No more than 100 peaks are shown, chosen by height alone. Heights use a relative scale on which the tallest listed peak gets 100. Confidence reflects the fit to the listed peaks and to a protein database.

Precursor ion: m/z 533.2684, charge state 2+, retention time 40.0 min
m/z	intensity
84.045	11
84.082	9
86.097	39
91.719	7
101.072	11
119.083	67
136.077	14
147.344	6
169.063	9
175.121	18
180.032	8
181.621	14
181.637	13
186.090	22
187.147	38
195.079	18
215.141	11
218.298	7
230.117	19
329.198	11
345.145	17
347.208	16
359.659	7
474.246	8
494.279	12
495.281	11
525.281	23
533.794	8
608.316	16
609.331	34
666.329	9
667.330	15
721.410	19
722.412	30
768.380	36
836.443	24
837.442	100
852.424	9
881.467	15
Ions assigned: 175.121 (y_1 +R); 347.208 (y_3 +TA); 494.279 (y_4 +F); 721.410 (y_6 +LN); 836.443 (y_7 +D); 230.117 (b_2 +TQ); 345.145 (b_3 +D); 329.198 (y_3-H2O); 84.045 (Imm-Q-NH3); 86.097 (Imm-L/I); 101.072 (Imm-Q)
Candidate sequences:
1. TQDLNFTAR	80%
2. TQDLNFATR	10%
More than one peptide fits the precursor and some of the fragments.
Observed mass: 1064.522 Da

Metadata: The material is from Arabidopsis thaliana. Conditions of this sample: genotype: DCS2 overexpression (YFP tag); treatment: immunoprecipitation bait DCS2 (YFP tag). Protein digestion was performed with trypsin. Note that the data were acquired on Orbitrap Fusion with HCD fragmentation.